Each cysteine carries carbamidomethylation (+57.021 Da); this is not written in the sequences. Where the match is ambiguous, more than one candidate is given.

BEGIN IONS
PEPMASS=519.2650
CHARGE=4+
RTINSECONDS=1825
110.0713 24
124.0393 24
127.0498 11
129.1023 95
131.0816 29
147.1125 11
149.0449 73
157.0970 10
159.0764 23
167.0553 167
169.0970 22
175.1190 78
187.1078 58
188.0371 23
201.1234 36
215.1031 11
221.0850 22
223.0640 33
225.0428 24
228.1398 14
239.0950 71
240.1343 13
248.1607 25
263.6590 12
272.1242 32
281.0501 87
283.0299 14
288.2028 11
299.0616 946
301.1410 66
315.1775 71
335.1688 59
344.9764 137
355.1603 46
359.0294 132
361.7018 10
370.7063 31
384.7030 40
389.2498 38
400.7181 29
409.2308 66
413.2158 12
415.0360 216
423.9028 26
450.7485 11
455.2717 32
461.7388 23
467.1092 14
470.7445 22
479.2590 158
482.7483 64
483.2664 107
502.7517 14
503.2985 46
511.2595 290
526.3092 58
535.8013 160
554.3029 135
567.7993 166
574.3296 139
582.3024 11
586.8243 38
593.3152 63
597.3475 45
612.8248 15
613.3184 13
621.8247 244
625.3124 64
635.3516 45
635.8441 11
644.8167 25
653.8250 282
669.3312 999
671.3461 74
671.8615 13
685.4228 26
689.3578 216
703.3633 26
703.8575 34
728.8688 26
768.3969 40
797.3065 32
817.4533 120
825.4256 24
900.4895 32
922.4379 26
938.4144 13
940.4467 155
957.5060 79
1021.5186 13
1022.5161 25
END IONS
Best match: SARPAADVGDIGM[+15.9949]KDANTIR (0.99)
PTMs: oxidation on M13 | Mass error: +1.7 ppm | Species: Homo sapiens | Measured neutral mass: 2073.031 Da | Residues whose order the peaks leave open: S1-A2, P4-A5
Peaks accounted for:
- y1, 175.12
- y2, 288.20
- y3, 389.25
- y4, 503.30
- y5, 574.33
- y6, 689.36
- y7, 817.45
- y7^2, 409.23
- y8^2, 482.75
- y9, 1021.52
- y9^2, 511.26
- y10^2, 567.80
- y11^2, 625.31
- y12^2, 653.83
- y13^2, 703.36
- b2, 159.08
- b3, 315.18
- b5, 483.27
- b6, 554.30
- b7, 669.33
- b7^2, 335.17
- b8, 768.40
- b8^2, 384.70
- b9, 825.43
- b9^2, 413.22
- b10, 940.45
- y6-18, 671.35
- y7-17^2, 400.72
- y8-64, 900.49
- y8-64^2, 450.75
- y9-64, 957.51
- y9-64^2, 479.26
- y9-17^2, 502.75
- y10-64^2, 535.80
- y11-64^2, 593.32
- y12-64^2, 621.82
- y12-18^2, 644.82
- b10-18, 922.44
- a2, 131.08
- a5, 455.27
- a6, 526.31
- internal-VG-28, 129.10
- internal-VG, 157.10
- internal-PA, 169.10
- internal-DV-28, 187.11
- internal-DV, 215.10
- internal-PAA, 240.13
- internal-DVG, 272.12
- internal-PAAD, 355.16

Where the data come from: This one is from Homo sapiens. Digest: trypsin. Fragmentation by HCD.